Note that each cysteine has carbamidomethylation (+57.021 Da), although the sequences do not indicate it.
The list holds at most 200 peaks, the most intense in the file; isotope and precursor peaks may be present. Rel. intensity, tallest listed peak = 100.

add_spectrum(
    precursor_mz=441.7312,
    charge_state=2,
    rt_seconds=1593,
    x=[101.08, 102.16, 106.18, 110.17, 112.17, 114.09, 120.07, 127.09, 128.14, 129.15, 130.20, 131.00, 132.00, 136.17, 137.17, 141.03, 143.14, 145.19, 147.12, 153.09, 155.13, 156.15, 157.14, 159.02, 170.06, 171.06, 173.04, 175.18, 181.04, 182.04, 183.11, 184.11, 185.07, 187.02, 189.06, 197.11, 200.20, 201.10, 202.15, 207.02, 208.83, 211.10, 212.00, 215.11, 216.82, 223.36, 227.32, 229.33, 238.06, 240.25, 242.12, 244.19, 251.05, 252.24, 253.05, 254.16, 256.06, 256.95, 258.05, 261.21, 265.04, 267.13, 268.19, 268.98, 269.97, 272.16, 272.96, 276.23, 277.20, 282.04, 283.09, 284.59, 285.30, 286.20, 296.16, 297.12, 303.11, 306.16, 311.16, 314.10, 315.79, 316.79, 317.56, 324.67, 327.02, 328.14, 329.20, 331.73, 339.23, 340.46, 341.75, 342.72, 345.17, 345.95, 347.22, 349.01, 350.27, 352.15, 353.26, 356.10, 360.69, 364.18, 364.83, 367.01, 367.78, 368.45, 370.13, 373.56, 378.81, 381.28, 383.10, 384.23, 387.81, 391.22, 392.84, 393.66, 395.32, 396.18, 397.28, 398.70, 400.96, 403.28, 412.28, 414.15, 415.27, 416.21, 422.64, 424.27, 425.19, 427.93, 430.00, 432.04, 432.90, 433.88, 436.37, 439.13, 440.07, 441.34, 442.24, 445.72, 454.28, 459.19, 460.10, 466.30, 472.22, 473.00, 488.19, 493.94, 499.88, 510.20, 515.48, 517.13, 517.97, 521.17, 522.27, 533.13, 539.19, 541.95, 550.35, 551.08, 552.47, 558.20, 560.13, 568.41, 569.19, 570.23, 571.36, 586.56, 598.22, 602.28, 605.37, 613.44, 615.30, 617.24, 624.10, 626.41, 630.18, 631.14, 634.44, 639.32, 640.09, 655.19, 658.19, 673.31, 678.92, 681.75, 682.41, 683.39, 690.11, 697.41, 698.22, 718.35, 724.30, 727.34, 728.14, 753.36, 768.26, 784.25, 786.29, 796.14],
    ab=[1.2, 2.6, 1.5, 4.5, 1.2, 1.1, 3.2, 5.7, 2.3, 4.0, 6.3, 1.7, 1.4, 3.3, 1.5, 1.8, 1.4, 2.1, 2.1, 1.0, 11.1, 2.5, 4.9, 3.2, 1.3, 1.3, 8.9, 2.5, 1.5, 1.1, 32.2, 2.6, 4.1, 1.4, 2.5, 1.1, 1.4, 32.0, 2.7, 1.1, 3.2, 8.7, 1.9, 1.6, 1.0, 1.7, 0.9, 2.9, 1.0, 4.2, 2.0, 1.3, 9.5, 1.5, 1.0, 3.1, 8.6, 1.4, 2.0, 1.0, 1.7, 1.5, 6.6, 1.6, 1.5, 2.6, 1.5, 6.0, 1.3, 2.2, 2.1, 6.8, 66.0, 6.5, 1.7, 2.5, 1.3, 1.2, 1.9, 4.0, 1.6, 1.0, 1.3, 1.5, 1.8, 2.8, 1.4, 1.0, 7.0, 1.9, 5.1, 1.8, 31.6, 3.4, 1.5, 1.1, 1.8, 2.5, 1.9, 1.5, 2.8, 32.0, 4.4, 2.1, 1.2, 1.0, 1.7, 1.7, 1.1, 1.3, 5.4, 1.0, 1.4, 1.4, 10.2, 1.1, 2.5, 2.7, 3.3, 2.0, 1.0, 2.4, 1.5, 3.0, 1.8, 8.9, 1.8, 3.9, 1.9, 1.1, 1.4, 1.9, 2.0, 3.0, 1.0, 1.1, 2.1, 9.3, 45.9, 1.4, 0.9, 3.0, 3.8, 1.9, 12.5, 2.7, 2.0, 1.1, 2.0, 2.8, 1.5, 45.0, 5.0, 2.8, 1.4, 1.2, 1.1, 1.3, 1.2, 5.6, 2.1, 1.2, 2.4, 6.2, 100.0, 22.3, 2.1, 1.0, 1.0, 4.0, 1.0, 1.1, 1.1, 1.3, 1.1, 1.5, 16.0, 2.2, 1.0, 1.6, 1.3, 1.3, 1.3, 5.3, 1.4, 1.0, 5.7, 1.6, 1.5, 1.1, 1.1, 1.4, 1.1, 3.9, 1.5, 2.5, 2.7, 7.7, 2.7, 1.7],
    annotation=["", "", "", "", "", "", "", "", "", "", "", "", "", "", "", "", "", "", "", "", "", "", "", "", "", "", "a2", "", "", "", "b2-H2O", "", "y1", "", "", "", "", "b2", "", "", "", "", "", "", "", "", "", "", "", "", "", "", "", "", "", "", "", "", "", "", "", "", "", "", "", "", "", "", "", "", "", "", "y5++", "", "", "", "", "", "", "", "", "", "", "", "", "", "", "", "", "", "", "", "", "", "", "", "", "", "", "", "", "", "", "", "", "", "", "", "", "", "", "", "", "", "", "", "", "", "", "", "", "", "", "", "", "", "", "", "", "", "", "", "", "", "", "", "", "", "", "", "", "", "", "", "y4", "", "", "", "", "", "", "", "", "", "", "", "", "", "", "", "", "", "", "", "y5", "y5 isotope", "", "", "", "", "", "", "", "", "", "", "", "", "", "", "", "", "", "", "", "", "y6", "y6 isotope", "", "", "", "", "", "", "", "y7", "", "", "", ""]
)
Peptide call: EALPGTER[+10.0083] 99%
Modifications: a heavy SILAC label on R8
Elemental formula: C30[13C]6H61N7[15N]4O14
Theoretical neutral mass: 881.4482 Da
Mass error: -0.4 ppm
Share of listed intensity explained: 31%
Bonds covered: 5 of 7
Observed mass: 881.448 Da
Order not shown by the fragments: G5-E7

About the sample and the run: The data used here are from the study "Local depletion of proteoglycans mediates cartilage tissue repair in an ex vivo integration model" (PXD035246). Sample organism: Sus scrofa domesticus. Conditions of this sample: material: articular cartilage explant; medium: SILAC DMEM with 10% dialyzed FBS, heavy arginine and lysine. Protein cleavage by trypsin. Peptides were fragmented with HCD and the spectra were recorded on Orbitrap Fusion Lumos. Fragment masses are of low resolution, good to about 0.5 m/z.